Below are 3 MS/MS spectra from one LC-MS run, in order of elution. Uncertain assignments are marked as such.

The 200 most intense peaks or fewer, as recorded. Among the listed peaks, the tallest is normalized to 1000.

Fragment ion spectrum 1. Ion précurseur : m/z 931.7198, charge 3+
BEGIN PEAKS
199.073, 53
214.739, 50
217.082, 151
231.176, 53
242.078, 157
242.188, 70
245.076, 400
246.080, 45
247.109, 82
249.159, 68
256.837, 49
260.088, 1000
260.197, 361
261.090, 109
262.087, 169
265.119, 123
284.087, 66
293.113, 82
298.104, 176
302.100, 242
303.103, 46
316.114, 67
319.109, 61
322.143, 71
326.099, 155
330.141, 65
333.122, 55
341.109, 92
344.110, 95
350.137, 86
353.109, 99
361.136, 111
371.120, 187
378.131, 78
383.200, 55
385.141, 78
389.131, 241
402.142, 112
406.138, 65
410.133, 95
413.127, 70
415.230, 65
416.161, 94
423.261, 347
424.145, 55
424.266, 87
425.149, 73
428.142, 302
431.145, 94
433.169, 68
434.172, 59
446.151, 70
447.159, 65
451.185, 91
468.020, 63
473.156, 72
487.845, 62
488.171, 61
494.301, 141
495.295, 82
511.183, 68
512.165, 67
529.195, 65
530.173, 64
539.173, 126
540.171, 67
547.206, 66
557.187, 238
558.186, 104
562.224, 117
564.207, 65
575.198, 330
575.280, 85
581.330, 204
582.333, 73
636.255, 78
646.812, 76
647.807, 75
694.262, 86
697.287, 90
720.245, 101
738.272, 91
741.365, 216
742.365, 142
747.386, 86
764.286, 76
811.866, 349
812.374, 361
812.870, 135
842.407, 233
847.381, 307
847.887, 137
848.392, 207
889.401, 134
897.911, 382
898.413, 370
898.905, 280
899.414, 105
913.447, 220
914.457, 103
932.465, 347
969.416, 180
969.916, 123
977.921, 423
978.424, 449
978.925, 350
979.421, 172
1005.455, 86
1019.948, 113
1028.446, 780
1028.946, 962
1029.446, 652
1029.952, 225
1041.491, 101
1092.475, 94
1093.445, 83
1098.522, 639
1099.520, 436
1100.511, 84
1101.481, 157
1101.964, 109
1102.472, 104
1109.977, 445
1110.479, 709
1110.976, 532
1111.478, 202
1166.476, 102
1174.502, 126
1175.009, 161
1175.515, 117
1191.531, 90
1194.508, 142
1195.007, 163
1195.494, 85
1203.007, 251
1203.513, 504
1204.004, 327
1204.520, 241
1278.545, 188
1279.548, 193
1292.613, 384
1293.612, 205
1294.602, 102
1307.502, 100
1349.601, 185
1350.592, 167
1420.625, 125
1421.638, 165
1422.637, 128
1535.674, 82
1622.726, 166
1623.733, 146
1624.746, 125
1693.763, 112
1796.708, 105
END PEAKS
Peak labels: 217.082 DE-CO internal, 242.078 b3-H2O, 242.188 y2-H2O, 245.076 DE internal, 246.080 DE internal iso1, 247.109 YT-H2O internal, 260.088 b3, 260.197 y2, 261.090 b3 iso1, 262.087 TC(cam) internal, 265.119 YT internal, 284.087 GDE-H2O internal, 293.113 EY internal, 298.104 EGE-H2O internal, 302.100 GDE internal, 303.103 GDE internal iso1, 316.114 EGE internal, 319.109 C(cam)SA internal, 322.143 SAY internal, 333.122 C(cam)TA internal, 350.137 GEY internal, 361.136 a4, 371.120 b4-H2O, 389.131 b4, 423.261 y3, 424.266 y3 iso1, 425.149 YTC(cam) internal, 428.142 b5-H2O, 431.145 DEGE internal, 434.172 TC(cam)TA internal, 446.151 b5, 451.185 GEYT internal, 494.301 y4, 557.187 b6-H2O, 558.186 b6-H2O iso1, 575.198 b6, 581.330 y5, 582.333 y5 iso1, 646.812 y11^2, 720.245 b7-H2O, 738.272 b7, 741.365 y6, 742.365 y6 iso1, 811.866 y14^2, 812.374 y14^2 iso1, 812.870 y14^2 iso2, 842.407 y7, 847.381 y15^2, 847.887 y15^2 iso1, 848.392 y15^2 iso2, 889.401 y16-NH3^2, 897.911 y16^2, 898.413 y16^2 iso1, 913.447 y8, 914.457 y8 iso1, 969.416 y17-NH3^2, 969.916 y17-NH3^2 iso1, 977.921 y17^2, 978.424 y17^2 iso1, 978.925 y17^2 iso2, 979.421 y17^2 iso3, 1019.948 y18-NH3^2, 1028.446 y18^2, 1028.946 y18^2 iso1, 1029.446 y18^2 iso2, 1029.952 y18^2 iso3, 1041.491 y9, 1098.522 y10, 1099.520 y10 iso1, 1101.481 y19-NH3^2, 1109.977 y19^2, 1110.479 y19^2 iso1, 1110.976 y19^2 iso2, 1111.478 y19^2 iso3, 1174.502 y20^2, 1175.009 y20^2 iso1, 1175.515 y20^2 iso2, 1194.508 y21-NH3^2, 1195.007 y21-NH3^2 iso1, 1203.007 y21^2, 1203.513 y21^2 iso1, 1292.613 y11, 1293.612 y11 iso1, 1421.638 y12, 1422.637 y12 iso1, 1535.674 y13, 1622.726 y14, 1623.733 y14 iso1, 1624.746 y14 iso2, 1693.763 y15
Leading candidate: SGDEGEYTC(cam)TASNEH(cam)GQATC(cam)SAYLK (fairly confident)

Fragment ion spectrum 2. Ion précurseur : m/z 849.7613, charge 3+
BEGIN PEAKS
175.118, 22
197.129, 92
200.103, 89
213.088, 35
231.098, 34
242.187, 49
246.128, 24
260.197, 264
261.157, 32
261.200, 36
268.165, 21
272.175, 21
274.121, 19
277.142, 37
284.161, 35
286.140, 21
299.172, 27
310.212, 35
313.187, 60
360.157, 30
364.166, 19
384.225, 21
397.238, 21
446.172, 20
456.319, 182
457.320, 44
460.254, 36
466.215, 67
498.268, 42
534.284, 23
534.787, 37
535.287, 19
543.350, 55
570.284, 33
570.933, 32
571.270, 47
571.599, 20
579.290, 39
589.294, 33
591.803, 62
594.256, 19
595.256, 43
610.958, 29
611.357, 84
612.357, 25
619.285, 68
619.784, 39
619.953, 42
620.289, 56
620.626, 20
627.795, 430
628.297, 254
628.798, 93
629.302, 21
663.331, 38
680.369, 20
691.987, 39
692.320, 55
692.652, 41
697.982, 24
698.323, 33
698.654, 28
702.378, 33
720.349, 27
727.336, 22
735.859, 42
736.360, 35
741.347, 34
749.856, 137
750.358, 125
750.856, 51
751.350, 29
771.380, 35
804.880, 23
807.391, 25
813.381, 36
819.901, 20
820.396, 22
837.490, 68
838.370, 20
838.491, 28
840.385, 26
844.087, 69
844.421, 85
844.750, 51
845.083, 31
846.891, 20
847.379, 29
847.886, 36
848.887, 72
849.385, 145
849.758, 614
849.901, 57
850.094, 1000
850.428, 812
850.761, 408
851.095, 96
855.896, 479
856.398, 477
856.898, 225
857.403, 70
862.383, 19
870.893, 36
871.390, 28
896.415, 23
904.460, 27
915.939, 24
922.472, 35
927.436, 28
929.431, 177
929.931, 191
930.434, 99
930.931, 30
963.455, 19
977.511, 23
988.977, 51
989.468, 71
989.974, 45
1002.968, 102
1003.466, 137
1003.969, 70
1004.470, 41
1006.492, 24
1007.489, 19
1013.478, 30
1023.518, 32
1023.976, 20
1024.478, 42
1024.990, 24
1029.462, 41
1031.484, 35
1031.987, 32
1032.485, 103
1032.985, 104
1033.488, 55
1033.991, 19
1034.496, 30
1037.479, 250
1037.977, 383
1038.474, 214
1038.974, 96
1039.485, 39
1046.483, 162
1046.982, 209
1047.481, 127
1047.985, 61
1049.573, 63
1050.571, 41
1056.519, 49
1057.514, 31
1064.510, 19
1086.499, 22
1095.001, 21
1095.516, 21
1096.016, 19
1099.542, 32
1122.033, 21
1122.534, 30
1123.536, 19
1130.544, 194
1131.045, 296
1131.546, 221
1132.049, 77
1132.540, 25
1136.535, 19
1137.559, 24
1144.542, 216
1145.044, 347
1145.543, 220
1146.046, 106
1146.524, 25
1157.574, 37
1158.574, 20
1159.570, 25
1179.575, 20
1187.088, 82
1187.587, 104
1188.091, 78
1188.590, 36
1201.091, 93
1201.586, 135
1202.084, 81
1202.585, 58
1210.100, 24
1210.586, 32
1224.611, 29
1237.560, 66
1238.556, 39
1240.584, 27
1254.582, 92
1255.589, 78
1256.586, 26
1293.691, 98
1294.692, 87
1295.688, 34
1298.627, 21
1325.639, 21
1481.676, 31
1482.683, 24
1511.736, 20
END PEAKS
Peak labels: 197.129 PV internal, 213.088 DP internal, 231.098 ET internal, 242.187 y2-H2O, 260.197 y2, 261.200 y2 iso1, 272.175 y5^2, 284.161 SPV internal, 310.212 PVL internal, 360.157 DPF internal, 456.319 y4, 457.320 y4 iso1, 466.215 b3, 543.350 y5, 570.284 b9^2, 594.256 PDFFS internal, 595.256 b4, 619.285 b10-NH3^2, 619.784 b10-NH3^2 iso1, 620.289 b10-NH3^2 iso2, 627.795 b10^2, 628.297 b10^2 iso1, 628.798 b10^2 iso2, 629.302 b10^2 iso3, 741.347 b12-NH3^2, 749.856 b12^2, 750.358 b12^2 iso1, 750.856 b12^2 iso2, 751.350 PFPDFF internal, 837.490 y7, 838.491 y7 iso1, 844.087 parent-NH3^3, 844.421 parent-NH3^3 iso1, 844.750 parent-NH3^3 iso2, 845.083 parent-NH3^3 iso3, 846.891 b14-H2O^2, 847.379 b14-NH3^2, 847.886 b14-NH3^2 iso1, 849.758 parent^3, 850.094 parent^3 iso1, 850.428 parent^3 iso2, 850.761 parent^3 iso3, 855.896 b14^2, 856.398 b14^2 iso1, 856.898 b14^2 iso2, 857.403 b14^2 iso3, 896.415 b7, 929.431 b15^2, 929.931 b15^2 iso1, 930.434 b15^2 iso2, 930.931 b15^2 iso3, 1002.968 b16^2, 1003.466 b16^2 iso1, 1003.969 b16^2 iso2, 1004.470 b16^2 iso3, 1037.479 b17-H2O^2, 1037.977 b17-NH3^2, 1038.474 b17-NH3^2 iso1, 1038.974 b17-NH3^2 iso2, 1039.485 b17-NH3^2 iso3, 1046.483 b17^2, 1046.982 b17^2 iso1, 1047.481 b17^2 iso2, 1047.985 b17^2 iso3, 1049.573 y9, 1050.571 y9 iso1, 1086.499 b18-NH3^2, 1095.001 b18^2, 1144.542 b19^2, 1145.044 b19^2 iso1, 1145.543 b19^2 iso2, 1146.046 b19^2 iso3, 1201.091 b20^2, 1201.586 b20^2 iso1, 1202.084 b20^2 iso2, 1202.585 b20^2 iso3, 1237.560 b10-NH3, 1238.556 b10-NH3 iso1, 1254.582 b10, 1255.589 b10 iso1, 1256.586 b10 iso2, 1293.691 y11, 1294.692 y11 iso1, 1295.688 y11 iso2, 1481.676 b12-NH3, 1482.683 b12-NH3 iso1
Leading candidate: H(cam)RDETSLSRDPFPDFFSPVLK (tentative) / HRD(cam)ETSLSRDPFPDFFSPVLK (doubtful)
The fragments leave the site open.

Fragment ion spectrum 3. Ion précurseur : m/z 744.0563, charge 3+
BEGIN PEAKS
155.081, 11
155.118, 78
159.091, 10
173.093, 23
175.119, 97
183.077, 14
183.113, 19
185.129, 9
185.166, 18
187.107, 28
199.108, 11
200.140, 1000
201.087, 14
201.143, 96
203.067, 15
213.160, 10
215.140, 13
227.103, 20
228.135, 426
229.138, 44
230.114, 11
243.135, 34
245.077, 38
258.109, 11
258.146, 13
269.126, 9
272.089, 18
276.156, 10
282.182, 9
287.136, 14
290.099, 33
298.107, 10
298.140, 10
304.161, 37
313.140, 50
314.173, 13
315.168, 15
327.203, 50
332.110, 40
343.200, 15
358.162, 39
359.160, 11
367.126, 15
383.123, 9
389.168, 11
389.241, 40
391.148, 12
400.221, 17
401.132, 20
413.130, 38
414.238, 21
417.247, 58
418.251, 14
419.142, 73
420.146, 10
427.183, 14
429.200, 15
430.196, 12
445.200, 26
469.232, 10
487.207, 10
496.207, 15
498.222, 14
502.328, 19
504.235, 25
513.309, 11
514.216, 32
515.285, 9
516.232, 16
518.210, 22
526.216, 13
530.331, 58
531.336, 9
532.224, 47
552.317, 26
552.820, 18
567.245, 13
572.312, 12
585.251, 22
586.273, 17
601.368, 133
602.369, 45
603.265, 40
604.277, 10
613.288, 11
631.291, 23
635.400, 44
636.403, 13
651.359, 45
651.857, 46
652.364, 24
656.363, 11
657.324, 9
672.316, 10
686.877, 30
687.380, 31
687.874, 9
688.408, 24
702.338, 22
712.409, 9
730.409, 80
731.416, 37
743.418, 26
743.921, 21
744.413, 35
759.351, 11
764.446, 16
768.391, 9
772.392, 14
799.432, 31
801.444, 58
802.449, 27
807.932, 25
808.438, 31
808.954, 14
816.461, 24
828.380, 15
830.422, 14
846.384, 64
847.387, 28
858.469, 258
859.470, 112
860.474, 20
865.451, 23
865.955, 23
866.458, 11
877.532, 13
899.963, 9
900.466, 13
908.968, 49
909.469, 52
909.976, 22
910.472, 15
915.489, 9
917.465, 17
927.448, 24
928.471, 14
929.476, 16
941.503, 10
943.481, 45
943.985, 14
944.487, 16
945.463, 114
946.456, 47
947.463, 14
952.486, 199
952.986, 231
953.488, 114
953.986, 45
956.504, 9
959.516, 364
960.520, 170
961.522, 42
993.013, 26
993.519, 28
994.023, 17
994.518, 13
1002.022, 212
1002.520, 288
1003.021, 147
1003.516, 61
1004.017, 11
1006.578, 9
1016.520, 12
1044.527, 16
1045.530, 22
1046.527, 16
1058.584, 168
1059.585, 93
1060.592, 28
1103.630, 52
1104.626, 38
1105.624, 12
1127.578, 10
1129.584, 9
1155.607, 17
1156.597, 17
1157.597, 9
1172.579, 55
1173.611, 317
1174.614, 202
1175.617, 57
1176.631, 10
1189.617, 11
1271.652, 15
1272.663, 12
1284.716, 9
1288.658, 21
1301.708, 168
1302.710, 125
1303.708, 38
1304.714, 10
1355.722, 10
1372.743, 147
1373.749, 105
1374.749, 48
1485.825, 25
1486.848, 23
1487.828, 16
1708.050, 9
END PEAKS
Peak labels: 173.093 AE-CO internal, 175.119 y1, 183.077 AE-H2O internal, 185.129 LA internal, 185.166 LV-CO internal, 187.107 VS internal, 200.140 a2, 201.087 AE internal, 201.143 a2 iso1, 203.067 SD internal, 213.160 LV internal, 215.140 EL-CO internal, 228.135 b2, 229.138 b2 iso1, 230.114 TGA internal, 243.135 EL internal, 245.077 DE internal, 258.109 GAE internal, 258.146 VTG internal, 272.089 SSD-H2O internal, 287.136 y2-NH3, 290.099 SSD internal, 304.161 y2, 314.173 ELA internal, 315.168 AKD internal, 327.203 b3, 332.110 SDE internal, 343.200 KDV internal, 358.162 DEL internal, 359.160 TGAE internal, 389.168 VSSD internal, 400.221 y3-NH3, 414.238 b4, 417.247 y3, 418.251 y3 iso1, 419.142 SSDE internal, 420.146 SSDE internal iso1, 429.200 DELA internal, 530.331 y4, 531.336 y4 iso1, 601.368 y5, 602.369 y5 iso1, 651.359 y12^2, 651.857 y12^2 iso1, 652.364 y12^2 iso2, 686.877 y13^2, 687.380 y13^2 iso1, 730.409 y6, 731.416 y6 iso1, 799.432 y15-NH3^2, 801.444 y7, 802.449 y7 iso1, 807.932 y15^2, 808.438 y15^2 iso1, 858.469 y8, 859.470 y8 iso1, 860.474 y8 iso2, 865.451 y16^2, 865.955 y16^2 iso1, 866.458 y16^2 iso2, 899.963 y17-H2O^2, 900.466 y17-H2O^2 iso1, 908.968 y17^2, 909.469 y17^2 iso1, 909.976 y17^2 iso2, 910.472 y17^2 iso3, 941.503 y9-H2O, 943.481 y18-H2O^2, 943.985 y18-H2O^2 iso1, 944.487 y18-H2O^2 iso2, 952.486 y18^2, 952.986 y18^2 iso1, 953.488 y18^2 iso2, 953.986 y18^2 iso3, 959.516 y9, 960.520 y9 iso1, 961.522 y9 iso2, 993.013 y19-H2O^2, 993.519 y19-H2O^2 iso1, 994.023 y19-H2O^2 iso2, 994.518 y19-H2O^2 iso3, 1002.022 y19^2, 1002.520 y19^2 iso1, 1003.021 y19^2 iso2, 1003.516 y19^2 iso3, 1058.584 y10, 1059.585 y10 iso1, 1060.592 y10 iso2, 1155.607 y11-H2O, 1172.579 b11, 1173.611 y11, 1174.614 y11 iso1, 1175.617 y11 iso2, 1271.652 b12, 1272.663 b12 iso1, 1301.708 y12, 1302.710 y12 iso1, 1303.708 y12 iso2, 1304.714 y12 iso3, 1355.722 y13-NH3, 1372.743 y13, 1373.749 y13 iso1, 1374.749 y13 iso2, 1485.825 y14
Leading candidate: (cam)-GLVSSDELAKDVTGAEALLER (leaning)

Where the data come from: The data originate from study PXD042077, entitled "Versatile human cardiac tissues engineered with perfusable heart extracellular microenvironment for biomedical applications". The sample is from Sus scrofa domesticus. Porcine hearts decellularized and processed to ECM hydrogel; bottom-up proteomics digestion; LC-MS/MS on Q Exactive HF. Recorded for this sample: material: decellularized heart extracellular matrix hydrogel. Protease used: trypsin. Fragmentation by HCD; spectra measured on Q Exactive HF.